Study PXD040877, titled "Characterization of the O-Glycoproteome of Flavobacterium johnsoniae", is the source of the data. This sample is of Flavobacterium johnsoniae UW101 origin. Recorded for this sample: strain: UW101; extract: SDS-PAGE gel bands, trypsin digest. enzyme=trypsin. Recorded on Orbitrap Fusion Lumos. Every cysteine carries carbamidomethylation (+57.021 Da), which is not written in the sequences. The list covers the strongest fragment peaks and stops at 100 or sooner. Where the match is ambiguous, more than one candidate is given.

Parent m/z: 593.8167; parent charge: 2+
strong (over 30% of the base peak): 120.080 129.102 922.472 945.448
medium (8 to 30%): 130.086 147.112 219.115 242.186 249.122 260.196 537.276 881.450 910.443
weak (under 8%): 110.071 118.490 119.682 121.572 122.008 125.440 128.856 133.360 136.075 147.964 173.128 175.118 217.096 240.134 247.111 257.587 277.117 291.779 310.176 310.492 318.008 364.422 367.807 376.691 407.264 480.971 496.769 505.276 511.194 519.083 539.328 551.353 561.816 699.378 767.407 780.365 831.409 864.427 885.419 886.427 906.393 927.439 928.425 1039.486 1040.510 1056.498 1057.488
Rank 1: LKNM(+15.99)NYFLK (high, 99%)
Mods: oxidation on M4 | Error: -2.3 ppm | Intensity explained: 60% | Bonds covered: 6 of 8 | Residues whose order the peaks leave open: M4-Y6
Peak annotations: 120.08 Imm-F, 129.10 y1-H2O, 130.09 y1-NH3, 136.08 Imm-Y, 147.11 y1, 242.19 b2, 260.20 y2, 407.26 y3, 505.28 y8-CH4SO^2, 537.28 y8^2, 561.82 parent-CH4SO^2, 767.41 y6-CH4SO, 780.37 b6, 831.41 y6, 881.45 y7-CH4SO, 927.44 b7, 928.43 y7-NH3, 945.45 y7, 1040.51 b8